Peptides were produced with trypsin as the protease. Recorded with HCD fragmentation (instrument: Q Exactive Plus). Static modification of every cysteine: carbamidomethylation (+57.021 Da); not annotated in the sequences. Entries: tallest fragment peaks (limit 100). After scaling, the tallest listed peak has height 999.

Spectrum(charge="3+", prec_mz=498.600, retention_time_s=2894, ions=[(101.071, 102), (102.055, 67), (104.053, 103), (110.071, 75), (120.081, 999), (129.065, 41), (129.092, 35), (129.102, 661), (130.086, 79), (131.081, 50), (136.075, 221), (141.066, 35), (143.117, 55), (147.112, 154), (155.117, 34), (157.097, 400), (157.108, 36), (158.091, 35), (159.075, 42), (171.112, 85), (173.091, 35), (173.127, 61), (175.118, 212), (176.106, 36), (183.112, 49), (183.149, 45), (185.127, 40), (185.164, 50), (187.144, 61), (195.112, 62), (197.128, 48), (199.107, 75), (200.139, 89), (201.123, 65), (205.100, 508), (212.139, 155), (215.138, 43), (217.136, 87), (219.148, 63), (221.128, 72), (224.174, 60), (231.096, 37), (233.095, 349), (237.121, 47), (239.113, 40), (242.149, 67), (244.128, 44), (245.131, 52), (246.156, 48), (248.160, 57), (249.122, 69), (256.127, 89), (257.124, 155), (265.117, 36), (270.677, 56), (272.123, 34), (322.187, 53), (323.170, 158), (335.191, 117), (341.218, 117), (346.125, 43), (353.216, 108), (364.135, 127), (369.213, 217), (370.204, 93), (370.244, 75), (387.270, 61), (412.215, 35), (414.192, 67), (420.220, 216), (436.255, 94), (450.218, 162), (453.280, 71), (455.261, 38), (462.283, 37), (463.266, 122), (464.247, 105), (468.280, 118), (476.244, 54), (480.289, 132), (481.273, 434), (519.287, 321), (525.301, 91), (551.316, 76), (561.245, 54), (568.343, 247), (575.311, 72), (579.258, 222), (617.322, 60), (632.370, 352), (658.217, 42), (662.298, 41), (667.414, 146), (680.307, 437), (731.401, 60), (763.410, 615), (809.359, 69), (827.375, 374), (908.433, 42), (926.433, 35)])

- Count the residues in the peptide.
  It has 14 residues.

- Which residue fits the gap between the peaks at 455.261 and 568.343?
  With a residue mass of 113.084, leucine or isoleucine (L/I) matches the gap of 113.082.

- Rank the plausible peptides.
  AKPTGLVFTEDSTK
Assignment confidence: almost certain
Not ruled out: none found

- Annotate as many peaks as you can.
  {"imm(F)": 120.081, "y1-H2O": 129.102, "y6": 680.307, "y7": 827.375, "b6": 568.343, "y5": 579.258, "int PTGL": 369.213, "y4": 450.218, "y1": 147.112, "b7": 667.414, "int PTGLV": 468.280, "y3": 335.191, "int PTG": 256.127, "b2": 200.139, "y1-NH3": 130.086, "b6-NH3": 551.316, "y7-H2O": 809.359, "imm(E)": 102.055, "y7²⁺": 414.192, "y2": 248.160, "y5-H2O": 561.245, "b2-NH3": 183.112, "int TED": 346.125, "y8-H2O": 908.433, "y6-H2O": 662.298, "b5": 455.261}